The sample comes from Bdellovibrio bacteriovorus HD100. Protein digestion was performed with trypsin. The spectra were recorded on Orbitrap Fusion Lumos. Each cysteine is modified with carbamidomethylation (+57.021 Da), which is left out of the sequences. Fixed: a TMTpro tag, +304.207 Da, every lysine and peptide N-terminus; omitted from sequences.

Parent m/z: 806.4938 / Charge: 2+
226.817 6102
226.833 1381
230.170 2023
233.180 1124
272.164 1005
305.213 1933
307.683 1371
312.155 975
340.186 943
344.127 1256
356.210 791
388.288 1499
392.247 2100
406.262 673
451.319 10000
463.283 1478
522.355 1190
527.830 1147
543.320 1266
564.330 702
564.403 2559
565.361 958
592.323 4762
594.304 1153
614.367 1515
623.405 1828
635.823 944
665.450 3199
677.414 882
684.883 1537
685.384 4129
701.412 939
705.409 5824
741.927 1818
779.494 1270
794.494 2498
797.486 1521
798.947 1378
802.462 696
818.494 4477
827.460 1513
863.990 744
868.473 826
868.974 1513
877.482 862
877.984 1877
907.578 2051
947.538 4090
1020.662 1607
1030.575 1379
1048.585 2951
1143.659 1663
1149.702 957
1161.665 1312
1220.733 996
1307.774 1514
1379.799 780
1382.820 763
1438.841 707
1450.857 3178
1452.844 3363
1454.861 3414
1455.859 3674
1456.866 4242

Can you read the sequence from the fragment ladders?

The neutral mass of the precursor (m/z 806.4938, 2+) is 1610.973 Da.

Starting from water plus a proton (19.018), the y series reads from the C-terminus:
y1 451.319: +432.301 = K(+304.21)
y2 564.403: +113.084 = L/I
y3 665.450: +101.047 = T
y4 794.494: +129.044 = E
y5 907.578: +113.084 = L/I
y6 1020.662: +113.084 = L/I
y7 1149.702: +129.040 = E
y8 1220.733: +71.031 = A
Last y ion to MH+: 391.25 = S with the terminal +304.21

b ladder as read from the N-terminus, with a proton (1.007) as the base:
b1 392.247: +391.240 = S with the terminal +304.21
b2 463.283: +71.036 = A
b3 592.323: +129.040 = E
b4 705.409: +113.086 = L/I
b5 818.494: +113.085 = L/I
b6 947.538: +129.044 = E
b7 1048.585: +101.047 = T
b8 1161.665: +113.080 = L/I
Final b -> MH+ less water: 432.30 = K(+304.21)

The assignment is SAELLETLK, and calculation gives its mass as 1610.974 Da. Note that the steps do not separate L from I.

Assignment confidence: very strong
Labelled peaks:
  451.32 y1
  705.41 b4
  592.32 b3
  818.49 b5
  947.54 b6
  665.45 y3
  1048.59 b7
  564.40 y2
  794.49 y4
  392.25 b1
  907.58 y5
  305.21 whole tag
  1143.66 b8-H2O
  1020.66 y6
  797.49 parent-H2O++
  463.28 b2
  1030.58 b7-H2O
  1161.67 b8
  1220.73 y8
  1149.70 y7
  677.41 a4
  564.33 a3